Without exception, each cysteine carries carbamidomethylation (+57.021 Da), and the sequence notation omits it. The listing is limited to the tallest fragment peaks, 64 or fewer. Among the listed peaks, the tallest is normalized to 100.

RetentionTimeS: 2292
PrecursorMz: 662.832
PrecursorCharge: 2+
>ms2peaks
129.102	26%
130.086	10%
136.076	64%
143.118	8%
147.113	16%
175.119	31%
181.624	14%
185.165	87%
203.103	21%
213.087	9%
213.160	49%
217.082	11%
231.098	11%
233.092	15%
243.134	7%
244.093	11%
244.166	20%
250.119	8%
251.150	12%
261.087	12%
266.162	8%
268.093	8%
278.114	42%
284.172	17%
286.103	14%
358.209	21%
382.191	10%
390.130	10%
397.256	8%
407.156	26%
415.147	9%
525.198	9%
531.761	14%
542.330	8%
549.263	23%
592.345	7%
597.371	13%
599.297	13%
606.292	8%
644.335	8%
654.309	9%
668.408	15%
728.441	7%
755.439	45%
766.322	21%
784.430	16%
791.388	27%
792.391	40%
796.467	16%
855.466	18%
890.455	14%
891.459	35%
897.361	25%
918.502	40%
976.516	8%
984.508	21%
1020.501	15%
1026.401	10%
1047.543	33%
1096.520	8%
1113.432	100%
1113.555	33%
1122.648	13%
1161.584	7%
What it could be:
* YNEYSASLLHK | 0.99
PTMs: none; Calculated monoisotopic mass: 1323.6459 Da; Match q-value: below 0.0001; Protein match: HEAT repeat-containing protein 1 (Heatr1, A0A8C2MP98); Species: Cricetulus griseus
Annotated peaks: 129.102 -> y(1)-H2O | 130.086 -> y(1)-NH3 | 136.076 -> Imm-Y | 147.113 -> y(1) | 250.119 -> a(2) | 261.087 -> b(2)-NH3 | 266.162 -> y(2)-H2O | 278.114 -> b(2) | 284.172 -> y(2) | 390.130 -> b(3)-NH3 | 397.256 -> y(3) | 407.156 -> b(3) | 597.371 -> y(5) | 654.309 -> prec-NH3²⁺ | 668.408 -> y(6) | 755.439 -> y(7) | 918.502 -> y(8) | 1047.543 -> y(9) | 1161.584 -> y(10)
Likely interfering peptide: VLEEANQAINPK, charge 2, m/z 663.36; its peaks: 213.160 -> b(2) | 244.166 -> y(2) | 358.209 -> y(3) | 542.330 -> y(5) | 784.430 -> y(7) | 855.466 -> y(8) | 984.508 -> y(9) | 1113.555 -> y(10)

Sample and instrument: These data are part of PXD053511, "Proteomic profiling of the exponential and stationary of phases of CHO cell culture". Biological source: Cricetulus griseus. Sample conditions: strain: CHO-K1GS (non-antibody producing); material: cell pellet; medium: CD FortiCHO with 4 mM L-glutamine; treatment: cycloheximide before harvest; dose: 100 µg/ml for 5 min; time: 96 h (exponential phase). Protease: trypsin. Fragmentation was carried out by HCD, with Orbitrap Eclipse as the instrument.